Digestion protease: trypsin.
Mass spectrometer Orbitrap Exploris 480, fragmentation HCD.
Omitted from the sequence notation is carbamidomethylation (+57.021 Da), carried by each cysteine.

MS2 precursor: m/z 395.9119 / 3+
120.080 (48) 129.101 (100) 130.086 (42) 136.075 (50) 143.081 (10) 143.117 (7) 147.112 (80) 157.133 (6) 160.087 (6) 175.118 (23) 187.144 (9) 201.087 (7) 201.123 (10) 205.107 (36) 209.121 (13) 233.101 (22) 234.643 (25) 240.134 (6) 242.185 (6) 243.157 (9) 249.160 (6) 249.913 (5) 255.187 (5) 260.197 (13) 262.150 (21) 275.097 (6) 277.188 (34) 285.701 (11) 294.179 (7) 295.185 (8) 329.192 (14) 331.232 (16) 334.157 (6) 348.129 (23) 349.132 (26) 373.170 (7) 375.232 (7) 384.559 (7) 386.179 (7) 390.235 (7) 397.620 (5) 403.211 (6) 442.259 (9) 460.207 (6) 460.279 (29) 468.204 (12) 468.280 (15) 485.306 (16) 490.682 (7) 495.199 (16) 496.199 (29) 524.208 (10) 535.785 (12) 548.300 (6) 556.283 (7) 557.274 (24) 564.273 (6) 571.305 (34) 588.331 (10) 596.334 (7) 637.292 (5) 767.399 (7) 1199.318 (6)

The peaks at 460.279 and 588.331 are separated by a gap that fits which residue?
Peak-to-peak difference 128.052; matches glutamine (Q), residue mass 128.059.

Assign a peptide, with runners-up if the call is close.
KKLDIQEALK, secure

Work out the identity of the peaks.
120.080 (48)[?] 129.101 (100)[b2^2] 130.086 (42)[y1-NH3] 136.075 (50)[?] 143.081 (10)[?] 143.117 (7)[?] 147.112 (80)[y1] 157.133 (6)[?] 160.087 (6)[?] 175.118 (23)[?] 187.144 (9)[?] 201.087 (7)[?] 201.123 (10)[?] 205.107 (36)[?] 209.121 (13)[?] 233.101 (22)[?] 234.643 (25)[b4-NH3^2] 240.134 (6)[?] 242.185 (6)[y2-H2O] 243.157 (9)[b4^2] 249.160 (6)[?] 249.913 (5)[?] 255.187 (5)[?] 260.197 (13)[y2] 262.150 (21)[?] 275.097 (6)[?] 277.188 (34)[?] 285.701 (11)[?] 294.179 (7)[?] 295.185 (8)[?] 329.192 (14)[?] 331.232 (16)[y3] 334.157 (6)[?] 348.129 (23)[?] 349.132 (26)[?] 373.170 (7)[?] 375.232 (7)[?] 384.559 (7)[?] 386.179 (7)[?] 390.235 (7)[parent-NH3^3] 397.620 (5)[?] 403.211 (6)[?] 442.259 (9)[y4-H2O] 460.207 (6)[?] 460.279 (29)[y4] 468.204 (12)[?] 468.280 (15)[b4-NH3] 485.306 (16)[b4] 490.682 (7)[?] 495.199 (16)[?] 496.199 (29)[?] 524.208 (10)[?] 535.785 (12)[?] 548.300 (6)[?] 556.283 (7)[?] 557.274 (24)[?] 564.273 (6)[?] 571.305 (34)[y5-NH3] 588.331 (10)[y5] 596.334 (7)[?] 637.292 (5)[?] 767.399 (7)[?] 1199.318 (6)[?]

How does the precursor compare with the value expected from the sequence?
Against the calculated m/z of 395.9116, the error is +0.8 ppm.